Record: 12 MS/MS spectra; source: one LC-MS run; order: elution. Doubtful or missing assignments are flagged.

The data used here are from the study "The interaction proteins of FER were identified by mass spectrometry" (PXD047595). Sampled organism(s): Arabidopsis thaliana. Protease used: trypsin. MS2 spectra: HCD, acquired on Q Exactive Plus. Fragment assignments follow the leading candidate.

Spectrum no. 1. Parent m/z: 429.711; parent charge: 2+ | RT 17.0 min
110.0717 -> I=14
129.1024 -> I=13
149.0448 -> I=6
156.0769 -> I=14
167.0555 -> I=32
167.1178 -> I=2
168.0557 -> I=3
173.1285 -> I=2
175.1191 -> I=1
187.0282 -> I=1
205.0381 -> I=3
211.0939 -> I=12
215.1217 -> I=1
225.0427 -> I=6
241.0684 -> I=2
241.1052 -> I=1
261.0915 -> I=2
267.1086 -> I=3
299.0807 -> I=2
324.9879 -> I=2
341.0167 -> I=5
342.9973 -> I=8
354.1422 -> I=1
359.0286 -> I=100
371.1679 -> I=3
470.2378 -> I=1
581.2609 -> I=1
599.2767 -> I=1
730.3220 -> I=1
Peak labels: 110.0717 Imm-H, 156.0769 y1, 267.1086 y2-NH3, 354.1422 y3-NH3, 371.1679 y3, 470.2378 y4, 581.2609 y5-H2O, 599.2767 y5, 730.3220 y6
Ranking:
1) KMEVSQH: 0.95

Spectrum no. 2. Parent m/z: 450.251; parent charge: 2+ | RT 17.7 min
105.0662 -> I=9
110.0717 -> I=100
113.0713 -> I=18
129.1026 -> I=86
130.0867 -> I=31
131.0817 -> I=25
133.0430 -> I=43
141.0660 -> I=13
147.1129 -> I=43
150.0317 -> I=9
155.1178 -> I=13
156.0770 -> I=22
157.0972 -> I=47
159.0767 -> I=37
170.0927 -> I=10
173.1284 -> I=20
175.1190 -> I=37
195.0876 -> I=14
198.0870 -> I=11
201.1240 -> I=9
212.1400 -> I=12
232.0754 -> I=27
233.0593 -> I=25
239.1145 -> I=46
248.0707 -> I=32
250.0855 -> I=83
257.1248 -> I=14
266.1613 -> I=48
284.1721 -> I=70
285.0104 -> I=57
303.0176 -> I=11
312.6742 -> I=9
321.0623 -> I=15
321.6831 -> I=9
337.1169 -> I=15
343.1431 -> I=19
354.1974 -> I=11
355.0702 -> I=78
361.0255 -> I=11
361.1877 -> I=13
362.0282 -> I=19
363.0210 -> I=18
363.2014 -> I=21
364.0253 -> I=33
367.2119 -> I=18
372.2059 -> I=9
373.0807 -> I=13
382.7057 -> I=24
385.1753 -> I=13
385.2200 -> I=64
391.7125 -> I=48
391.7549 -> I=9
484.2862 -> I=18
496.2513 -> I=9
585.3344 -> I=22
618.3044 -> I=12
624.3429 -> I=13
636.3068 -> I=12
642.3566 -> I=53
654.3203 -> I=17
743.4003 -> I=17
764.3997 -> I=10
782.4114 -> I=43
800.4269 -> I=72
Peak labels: 110.0717 Imm-H, 129.1026 a2, 130.0867 y1-NH3, 131.0817 internal-GT-CO, 141.0660 internal-GT-H2O, 147.1129 y1, 157.0972 b2, 159.0767 internal-GT, 173.1284 internal-TV-CO, 201.1240 internal-TV, 239.1145 internal-TH, 266.1613 y2-H2O, 284.1721 y2, 312.6742 y6-H2O²⁺, 321.6831 y6²⁺, 363.2014 y7-H2O²⁺, 367.2119 y3-H2O, 372.2059 y7²⁺, 385.2200 y3, 391.7125 y8-H2O²⁺, 484.2862 y4, 585.3344 y5, 624.3429 y6-H2O, 642.3566 y6, 743.4003 y7, 782.4114 y8-H2O, 800.4269 y8
Ranking:
1) VGTGTVTHK: 0.99

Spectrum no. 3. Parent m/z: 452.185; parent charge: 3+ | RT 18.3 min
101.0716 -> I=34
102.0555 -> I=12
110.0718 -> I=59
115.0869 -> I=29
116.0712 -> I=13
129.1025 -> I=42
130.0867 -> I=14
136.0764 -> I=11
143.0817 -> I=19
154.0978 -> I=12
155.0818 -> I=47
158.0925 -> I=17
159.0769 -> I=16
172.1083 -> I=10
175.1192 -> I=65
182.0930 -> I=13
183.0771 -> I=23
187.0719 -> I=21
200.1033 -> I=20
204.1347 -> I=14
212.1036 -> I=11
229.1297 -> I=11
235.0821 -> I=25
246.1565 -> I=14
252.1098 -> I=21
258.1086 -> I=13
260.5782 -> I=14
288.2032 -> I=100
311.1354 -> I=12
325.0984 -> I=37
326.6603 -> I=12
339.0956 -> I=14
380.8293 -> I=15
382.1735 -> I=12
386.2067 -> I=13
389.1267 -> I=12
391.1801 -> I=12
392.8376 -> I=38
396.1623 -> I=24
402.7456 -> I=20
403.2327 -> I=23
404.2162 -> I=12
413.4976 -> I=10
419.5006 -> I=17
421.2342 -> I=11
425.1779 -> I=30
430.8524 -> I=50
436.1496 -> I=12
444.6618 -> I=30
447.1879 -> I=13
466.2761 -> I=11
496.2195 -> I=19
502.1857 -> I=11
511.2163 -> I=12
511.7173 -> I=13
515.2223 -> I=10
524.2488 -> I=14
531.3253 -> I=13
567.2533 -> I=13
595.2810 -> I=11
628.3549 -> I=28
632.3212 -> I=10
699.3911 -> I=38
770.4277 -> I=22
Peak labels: 102.0555 Imm-E, 110.0718 Imm-H, 158.0925 y1-NH3, 175.1192 y1, 235.0821 b2-NH3, 252.1098 b2, 288.2032 y2, 339.0956 b5²⁺, 386.2067 y3-NH3, 403.2327 y3, 430.8524 precursor-CH4SO³⁺, 531.3253 y4
Ranking:
1) NHEEEM(ox)KDLR plus a calcium ion in place of two protons (+37.947 Da), site not determined: 0.90

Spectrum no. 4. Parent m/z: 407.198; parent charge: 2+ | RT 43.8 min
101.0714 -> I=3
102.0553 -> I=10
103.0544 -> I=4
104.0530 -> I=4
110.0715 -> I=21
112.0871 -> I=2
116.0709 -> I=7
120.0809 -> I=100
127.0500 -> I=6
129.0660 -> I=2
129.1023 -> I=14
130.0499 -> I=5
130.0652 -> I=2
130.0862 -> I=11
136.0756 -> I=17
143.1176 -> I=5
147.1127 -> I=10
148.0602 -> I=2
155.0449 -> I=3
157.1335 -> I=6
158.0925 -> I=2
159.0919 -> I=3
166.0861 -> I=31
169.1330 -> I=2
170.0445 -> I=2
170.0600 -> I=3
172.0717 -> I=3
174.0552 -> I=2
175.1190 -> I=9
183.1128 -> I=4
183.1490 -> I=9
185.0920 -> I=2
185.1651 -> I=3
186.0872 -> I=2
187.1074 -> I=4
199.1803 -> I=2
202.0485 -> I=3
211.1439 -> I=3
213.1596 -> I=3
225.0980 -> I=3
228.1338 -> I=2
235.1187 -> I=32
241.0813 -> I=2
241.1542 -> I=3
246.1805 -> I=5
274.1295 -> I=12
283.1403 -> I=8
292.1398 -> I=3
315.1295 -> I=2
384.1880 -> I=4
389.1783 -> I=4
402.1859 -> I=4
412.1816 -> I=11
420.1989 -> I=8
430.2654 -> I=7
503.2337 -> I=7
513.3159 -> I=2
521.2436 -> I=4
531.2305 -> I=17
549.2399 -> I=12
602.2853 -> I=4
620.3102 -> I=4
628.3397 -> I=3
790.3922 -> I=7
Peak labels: 101.0714 Imm-Q, 102.0553 Imm-E, 110.0715 Imm-H, 120.0809 Imm-F, 158.0925 internal-GQ-CO, 166.0861 y1, 186.0872 internal-GQ, 235.1187 b2, 274.1295 b3-H2O, 283.1403 internal-PGQ, 292.1398 b3, 315.1295 internal-GQE, 402.1859 b4-H2O, 412.1816 internal-PGQE, 420.1989 b4, 521.2436 a5, 531.2305 b5-H2O, 549.2399 b5
Ranking:
1) HPGQEVF: 0.95

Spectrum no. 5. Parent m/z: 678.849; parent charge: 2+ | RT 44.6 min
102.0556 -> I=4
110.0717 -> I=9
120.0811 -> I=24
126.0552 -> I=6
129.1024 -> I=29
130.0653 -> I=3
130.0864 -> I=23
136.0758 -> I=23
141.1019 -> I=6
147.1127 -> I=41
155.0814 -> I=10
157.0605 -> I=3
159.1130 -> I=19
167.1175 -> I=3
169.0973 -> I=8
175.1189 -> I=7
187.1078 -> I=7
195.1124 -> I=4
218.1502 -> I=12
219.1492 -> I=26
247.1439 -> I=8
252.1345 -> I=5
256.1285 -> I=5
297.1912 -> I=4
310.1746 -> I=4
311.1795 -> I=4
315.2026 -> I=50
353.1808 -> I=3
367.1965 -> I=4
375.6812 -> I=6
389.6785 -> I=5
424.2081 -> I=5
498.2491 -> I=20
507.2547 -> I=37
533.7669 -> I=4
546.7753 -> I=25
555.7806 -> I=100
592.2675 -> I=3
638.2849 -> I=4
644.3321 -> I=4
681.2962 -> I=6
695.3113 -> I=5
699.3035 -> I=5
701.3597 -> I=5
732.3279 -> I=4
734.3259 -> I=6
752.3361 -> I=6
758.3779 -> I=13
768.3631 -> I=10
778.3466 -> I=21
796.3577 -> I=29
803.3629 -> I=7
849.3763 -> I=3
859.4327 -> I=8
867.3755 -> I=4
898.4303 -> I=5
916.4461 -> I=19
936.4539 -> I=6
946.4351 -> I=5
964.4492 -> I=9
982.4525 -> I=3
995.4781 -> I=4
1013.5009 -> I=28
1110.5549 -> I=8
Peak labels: 120.0811 Imm-F, 129.1024 y1-H2O, 130.0864 y1-NH3, 141.1019 internal-PA-CO, 147.1127 y1, 155.0814 internal-PG, 167.1175 internal-PP-CO, 169.0973 internal-PA, 195.1124 internal-PP, 218.1502 y2, 219.1492 a2, 247.1439 b2, 252.1345 internal-PPG, 256.1285 internal-PGT, 297.1912 y3-H2O, 315.2026 y3, 353.1808 internal-PPGT, 498.2491 y13-H2O²⁺, 507.2547 y13²⁺, 546.7753 y14-H2O²⁺, 555.7806 y14²⁺, 644.3321 y8, 701.3597 y9, 758.3779 y10, 859.4327 y11, 898.4303 y12-H2O, 916.4461 y12, 1013.5009 y13, 1110.5549 y14
Ranking:
1) FVPPGTGGGGGGTPAK: 0.99

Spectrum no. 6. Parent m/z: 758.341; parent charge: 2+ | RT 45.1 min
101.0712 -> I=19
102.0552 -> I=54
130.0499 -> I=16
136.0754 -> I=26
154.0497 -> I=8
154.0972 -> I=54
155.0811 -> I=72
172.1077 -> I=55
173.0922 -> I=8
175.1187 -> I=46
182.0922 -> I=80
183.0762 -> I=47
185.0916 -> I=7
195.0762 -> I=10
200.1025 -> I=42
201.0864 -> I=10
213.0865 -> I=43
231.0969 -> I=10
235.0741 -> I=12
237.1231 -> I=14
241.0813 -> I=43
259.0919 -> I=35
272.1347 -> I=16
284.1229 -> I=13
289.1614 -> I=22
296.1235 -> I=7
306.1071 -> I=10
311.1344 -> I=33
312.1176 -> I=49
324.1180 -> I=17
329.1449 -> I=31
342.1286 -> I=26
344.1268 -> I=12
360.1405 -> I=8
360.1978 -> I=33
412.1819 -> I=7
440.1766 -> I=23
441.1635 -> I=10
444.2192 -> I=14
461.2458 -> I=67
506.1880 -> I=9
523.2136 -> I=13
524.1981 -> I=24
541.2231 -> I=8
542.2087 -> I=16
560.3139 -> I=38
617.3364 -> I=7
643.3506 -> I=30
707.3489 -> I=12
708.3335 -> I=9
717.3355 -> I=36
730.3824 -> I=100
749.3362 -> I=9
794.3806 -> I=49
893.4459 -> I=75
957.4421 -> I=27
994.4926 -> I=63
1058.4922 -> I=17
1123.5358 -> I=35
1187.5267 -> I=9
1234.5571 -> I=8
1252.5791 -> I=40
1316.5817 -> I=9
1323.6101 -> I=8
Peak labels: 101.0712 a1, 102.0552 Imm-E, 136.0754 Imm-Y, 155.0811 internal-TA-H2O, 172.1077 a2, 173.0922 internal-TA, 175.1187 y1, 182.0922 b2-H2O, 183.0762 b2-NH3, 200.1025 b2, 201.0864 internal-AE, 213.0865 internal-ET-H2O, 231.0969 internal-ET, 235.0741 internal-SM(ox), 241.0813 internal-EE-H2O, 259.0919 internal-EE, 272.1347 y2-NH3, 289.1614 y2, 311.1344 b3-H2O, 312.1176 b3-NH3, 329.1449 b3, 342.1286 internal-EET-H2O, 360.1405 internal-EET, 360.1978 y3, 440.1766 b4-H2O, 441.1635 b4-NH3, 444.2192 y4-NH3, 461.2458 y4, 541.2231 b5-H2O, 542.2087 b5-NH3, 560.3139 y5, 643.3506 y6-CH4SO, 707.3489 y6, 730.3824 y7-CH4SO, 749.3362 precursor-H2O²⁺, 794.3806 y7, 893.4459 y8-CH4SO, 957.4421 y8, 994.4926 y9-CH4SO, 1058.4922 y9, 1123.5358 y10-CH4SO, 1187.5267 y10, 1252.5791 y11-CH4SO, 1316.5817 y11, 1323.6101 y12-CH4SO
Ranking:
1) QAEETYSM(ox)VTANR: 0.99

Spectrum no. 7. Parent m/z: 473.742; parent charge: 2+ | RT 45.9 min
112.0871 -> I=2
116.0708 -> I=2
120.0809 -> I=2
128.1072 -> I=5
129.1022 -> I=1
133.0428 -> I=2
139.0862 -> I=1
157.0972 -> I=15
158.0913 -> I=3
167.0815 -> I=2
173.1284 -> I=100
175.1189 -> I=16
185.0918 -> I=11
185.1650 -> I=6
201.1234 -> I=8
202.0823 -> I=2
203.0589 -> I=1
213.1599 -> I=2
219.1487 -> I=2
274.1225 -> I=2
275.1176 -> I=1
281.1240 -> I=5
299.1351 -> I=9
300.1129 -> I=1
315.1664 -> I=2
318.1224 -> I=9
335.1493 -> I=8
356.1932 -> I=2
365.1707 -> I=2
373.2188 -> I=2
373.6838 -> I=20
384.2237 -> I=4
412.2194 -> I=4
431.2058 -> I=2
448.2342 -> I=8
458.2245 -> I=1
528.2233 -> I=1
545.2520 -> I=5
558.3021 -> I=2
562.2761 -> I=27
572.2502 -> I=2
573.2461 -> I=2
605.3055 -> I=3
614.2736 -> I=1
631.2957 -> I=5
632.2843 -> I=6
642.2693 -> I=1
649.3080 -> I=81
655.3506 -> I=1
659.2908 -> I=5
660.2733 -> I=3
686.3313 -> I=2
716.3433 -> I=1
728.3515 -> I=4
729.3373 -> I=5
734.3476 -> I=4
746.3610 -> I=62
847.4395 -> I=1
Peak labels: 112.0871 Imm-R-NH3, 133.0428 Imm-C(cam), 157.0972 internal-PS-CO, 158.0913 y1-NH3, 167.0815 internal-PS-H2O, 173.1284 a2, 175.1189 y1, 185.0918 internal-PS, 201.1234 b2, 202.0823 internal-SN, 274.1225 internal-LC(cam), 281.1240 internal-PSN-H2O, 299.1351 internal-PSN, 315.1664 internal-SNL, 318.1224 y2-NH3, 335.1493 y2, 365.1707 y6-NH3²⁺, 373.6838 y6²⁺, 412.2194 internal-LPSN, 431.2058 y3-NH3, 448.2342 y3, 545.2520 y4-NH3, 562.2761 y4, 572.2502 internal-PSNLC(cam), 631.2957 y5-H2O, 632.2843 y5-NH3, 649.3080 y5, 728.3515 y6-H2O, 729.3373 y6-NH3, 746.3610 y6
Ranking:
1) SLPSNLC(cam)R: 0.99

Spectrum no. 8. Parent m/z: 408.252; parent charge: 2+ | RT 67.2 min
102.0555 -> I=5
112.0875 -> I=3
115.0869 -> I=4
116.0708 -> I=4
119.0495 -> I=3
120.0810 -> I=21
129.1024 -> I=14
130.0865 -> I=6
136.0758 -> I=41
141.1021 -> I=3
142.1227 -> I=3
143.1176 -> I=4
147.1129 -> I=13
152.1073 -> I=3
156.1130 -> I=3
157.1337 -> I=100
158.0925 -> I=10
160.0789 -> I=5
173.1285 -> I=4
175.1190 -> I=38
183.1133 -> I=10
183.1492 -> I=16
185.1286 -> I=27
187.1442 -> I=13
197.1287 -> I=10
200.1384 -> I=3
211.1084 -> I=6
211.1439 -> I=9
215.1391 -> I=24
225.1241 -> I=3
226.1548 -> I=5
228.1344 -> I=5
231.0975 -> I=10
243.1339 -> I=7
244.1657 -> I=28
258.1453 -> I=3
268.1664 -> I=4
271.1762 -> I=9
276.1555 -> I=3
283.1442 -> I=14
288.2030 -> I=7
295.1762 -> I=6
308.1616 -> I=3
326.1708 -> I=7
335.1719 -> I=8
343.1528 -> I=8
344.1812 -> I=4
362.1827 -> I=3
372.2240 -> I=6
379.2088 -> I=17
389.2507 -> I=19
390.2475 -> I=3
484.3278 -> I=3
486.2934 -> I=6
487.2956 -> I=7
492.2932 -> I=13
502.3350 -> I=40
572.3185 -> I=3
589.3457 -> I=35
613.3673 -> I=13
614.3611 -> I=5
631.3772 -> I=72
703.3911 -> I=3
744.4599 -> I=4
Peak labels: 102.0555 Imm-E, 112.0875 Imm-R-NH3, 157.1337 a2, 158.0925 y1-NH3, 175.1190 y1, 185.1286 b2, 187.1442 internal-LT-CO, 197.1287 internal-LT-H2O, 215.1391 internal-LT, 225.1241 internal-LE-H2O, 243.1339 internal-LE, 271.1762 y2-NH3, 288.2030 y2, 326.1708 internal-ELT-H2O, 344.1812 internal-ELT, 372.2240 y3-NH3, 389.2507 y3, 484.3278 y4-H2O, 502.3350 y4, 613.3673 y5-H2O, 631.3772 y5, 744.4599 y6
Ranking:
1) ALELTLR: 0.99

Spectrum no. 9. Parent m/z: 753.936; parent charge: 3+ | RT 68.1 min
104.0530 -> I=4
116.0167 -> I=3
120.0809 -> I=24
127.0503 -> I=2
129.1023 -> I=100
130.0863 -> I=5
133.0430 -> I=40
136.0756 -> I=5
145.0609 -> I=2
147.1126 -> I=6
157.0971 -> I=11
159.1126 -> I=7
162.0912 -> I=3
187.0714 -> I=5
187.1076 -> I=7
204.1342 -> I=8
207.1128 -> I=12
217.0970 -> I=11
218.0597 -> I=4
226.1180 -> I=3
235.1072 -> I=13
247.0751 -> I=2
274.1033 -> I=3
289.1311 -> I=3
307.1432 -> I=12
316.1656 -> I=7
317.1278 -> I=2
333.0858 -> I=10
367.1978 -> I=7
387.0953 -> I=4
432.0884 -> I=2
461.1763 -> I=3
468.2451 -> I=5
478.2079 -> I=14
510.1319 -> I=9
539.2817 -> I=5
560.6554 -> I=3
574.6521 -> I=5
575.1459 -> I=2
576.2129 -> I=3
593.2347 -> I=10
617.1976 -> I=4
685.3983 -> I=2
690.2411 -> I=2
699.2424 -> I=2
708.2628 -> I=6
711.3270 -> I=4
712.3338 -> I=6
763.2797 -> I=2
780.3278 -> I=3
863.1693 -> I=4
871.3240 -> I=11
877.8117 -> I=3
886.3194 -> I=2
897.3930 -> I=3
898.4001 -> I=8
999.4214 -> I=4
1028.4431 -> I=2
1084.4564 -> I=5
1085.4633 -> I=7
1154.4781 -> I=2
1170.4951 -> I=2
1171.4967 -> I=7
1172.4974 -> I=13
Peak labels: 104.0530 Imm-M, 129.1023 a2, 130.0863 y1-NH3, 133.0430 Imm-C(cam), 136.0756 Imm-Y, 147.1126 y1, 157.0971 b2, 218.0597 internal-C(cam)G, 247.0751 internal-DM, 289.1311 a3, 307.1432 y2, 317.1278 b3, 333.0858 internal-C(cam)GD, 461.1763 y4-NH3, 478.2079 y4, 576.2129 y5-NH3, 593.2347 y5, 708.2628 y6, 763.2797 y12²⁺, 871.3240 y7, 877.8117 y14-NH3²⁺, 886.3194 y14²⁺, 999.4214 y8
Ranking:
1) GVC(cam)GDMDMDEIKYDDGNC(cam)K with a calcium ion in place of two protons (+37.947 Da) (unlocalised): 0.90

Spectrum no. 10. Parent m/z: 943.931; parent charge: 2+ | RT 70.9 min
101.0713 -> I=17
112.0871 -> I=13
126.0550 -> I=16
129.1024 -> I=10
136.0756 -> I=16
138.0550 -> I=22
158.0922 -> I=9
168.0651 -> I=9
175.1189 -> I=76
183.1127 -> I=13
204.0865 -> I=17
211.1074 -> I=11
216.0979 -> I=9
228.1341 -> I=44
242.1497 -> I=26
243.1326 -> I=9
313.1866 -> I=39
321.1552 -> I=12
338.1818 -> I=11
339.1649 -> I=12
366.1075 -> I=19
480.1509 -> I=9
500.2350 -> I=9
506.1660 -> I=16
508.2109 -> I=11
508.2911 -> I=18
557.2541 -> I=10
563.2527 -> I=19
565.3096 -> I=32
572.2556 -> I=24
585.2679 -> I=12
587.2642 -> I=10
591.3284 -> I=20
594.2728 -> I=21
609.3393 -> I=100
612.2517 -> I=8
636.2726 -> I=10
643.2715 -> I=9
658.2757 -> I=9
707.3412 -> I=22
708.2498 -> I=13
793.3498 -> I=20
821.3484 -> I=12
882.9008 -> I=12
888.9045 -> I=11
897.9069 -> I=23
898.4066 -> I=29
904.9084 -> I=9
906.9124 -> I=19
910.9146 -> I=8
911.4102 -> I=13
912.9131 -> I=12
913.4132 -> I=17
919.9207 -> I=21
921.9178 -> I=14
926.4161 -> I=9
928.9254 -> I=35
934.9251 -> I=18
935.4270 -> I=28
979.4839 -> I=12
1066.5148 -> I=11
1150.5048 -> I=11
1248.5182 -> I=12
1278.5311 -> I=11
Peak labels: 112.0871 Imm-R-NH3, 136.0756 Imm-Y, 158.0922 y1-NH3, 175.1189 y1, 211.1074 b2-NH3, 228.1341 b2, 321.1552 y2-NH3, 338.1818 y2, 508.2911 y4, 591.3284 y5-H2O, 609.3393 y5, 658.2757 y12-NH3²⁺, 707.3412 y6-NH3, 793.3498 a8, 821.3484 b8, 934.9251 precursor-H2O²⁺, 935.4270 precursor-NH3²⁺, 979.4839 y9, 1066.5148 y10, 1278.5311 b13
Ranking:
1) LNVGGNDISPSADTGLYR with a calcium ion in place of two protons (+37.947 Da); the site is not settled: 0.40

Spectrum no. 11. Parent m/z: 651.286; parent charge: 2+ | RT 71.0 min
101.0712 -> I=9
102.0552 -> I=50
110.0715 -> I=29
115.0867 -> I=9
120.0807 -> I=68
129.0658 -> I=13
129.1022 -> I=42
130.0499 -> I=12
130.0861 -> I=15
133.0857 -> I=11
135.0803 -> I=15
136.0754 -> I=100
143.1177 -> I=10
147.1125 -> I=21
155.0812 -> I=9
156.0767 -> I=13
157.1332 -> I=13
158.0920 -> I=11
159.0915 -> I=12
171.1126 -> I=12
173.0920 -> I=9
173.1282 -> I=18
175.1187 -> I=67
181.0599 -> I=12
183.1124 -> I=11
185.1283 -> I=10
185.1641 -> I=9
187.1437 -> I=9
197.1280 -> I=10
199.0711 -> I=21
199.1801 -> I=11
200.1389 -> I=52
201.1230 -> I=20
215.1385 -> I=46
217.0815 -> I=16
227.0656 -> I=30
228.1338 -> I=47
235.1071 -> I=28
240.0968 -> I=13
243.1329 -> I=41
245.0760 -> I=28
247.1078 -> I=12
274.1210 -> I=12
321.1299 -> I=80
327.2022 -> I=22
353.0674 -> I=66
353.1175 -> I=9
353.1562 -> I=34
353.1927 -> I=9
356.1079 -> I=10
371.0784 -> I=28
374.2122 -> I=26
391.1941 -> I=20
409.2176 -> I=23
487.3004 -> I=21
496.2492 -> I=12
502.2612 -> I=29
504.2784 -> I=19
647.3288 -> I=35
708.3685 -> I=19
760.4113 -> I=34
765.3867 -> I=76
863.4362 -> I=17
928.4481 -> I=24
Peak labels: 102.0552 a1, 120.0807 Imm-F, 136.0754 Imm-Y, 158.0920 y1-NH3, 175.1187 y1, 217.0815 a2, 227.0656 b2-H2O, 245.0760 b2, 356.1079 b3-H2O, 391.1941 y3, 504.2784 y4, 708.3685 y6, 765.3867 y7, 928.4481 y8
Ranking:
1) EDEYGGFLSER: 0.99

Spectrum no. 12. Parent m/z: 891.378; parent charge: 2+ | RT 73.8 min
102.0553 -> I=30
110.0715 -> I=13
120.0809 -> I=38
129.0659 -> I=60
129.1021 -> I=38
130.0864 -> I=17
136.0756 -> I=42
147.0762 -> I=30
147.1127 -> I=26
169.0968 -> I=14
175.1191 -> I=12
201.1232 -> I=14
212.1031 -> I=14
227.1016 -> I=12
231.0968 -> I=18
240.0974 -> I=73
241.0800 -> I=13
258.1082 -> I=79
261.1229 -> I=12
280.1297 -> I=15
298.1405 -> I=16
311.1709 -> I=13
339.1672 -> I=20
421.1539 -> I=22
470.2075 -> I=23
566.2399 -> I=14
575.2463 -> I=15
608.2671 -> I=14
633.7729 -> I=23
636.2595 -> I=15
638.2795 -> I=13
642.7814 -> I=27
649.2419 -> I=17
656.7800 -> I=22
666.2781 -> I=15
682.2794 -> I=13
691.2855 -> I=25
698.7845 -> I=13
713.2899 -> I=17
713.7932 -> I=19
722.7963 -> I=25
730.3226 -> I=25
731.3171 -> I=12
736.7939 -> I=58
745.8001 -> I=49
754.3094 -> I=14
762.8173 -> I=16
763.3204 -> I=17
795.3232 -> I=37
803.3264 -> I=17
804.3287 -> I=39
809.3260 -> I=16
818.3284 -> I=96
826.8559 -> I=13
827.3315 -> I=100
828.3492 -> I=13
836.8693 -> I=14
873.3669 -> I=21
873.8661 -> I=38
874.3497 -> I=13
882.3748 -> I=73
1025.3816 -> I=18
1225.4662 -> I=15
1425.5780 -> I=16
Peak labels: 102.0553 a1, 129.1021 y1-H2O, 130.0864 y1-NH3, 136.0756 Imm-Y, 147.1127 y1, 240.0974 b2-H2O, 241.0800 b2-NH3, 258.1082 b2, 339.1672 b3-H2O, 421.1539 internal-PYC(cam), 470.2075 y3, 713.2899 y11²⁺, 713.7932 y11²⁺ iso1, 730.3226 y5, 754.3094 y12-NH3²⁺, 795.3232 b7, 826.8559 y13²⁺, 882.3748 precursor-H2O²⁺, 1225.4662 y9, 1425.5780 y11
Ranking:
1) EQVSLAEWAPYC(cam)YK, carrying a calcium ion in place of two protons (+37.947 Da) at an undetermined site: 0.90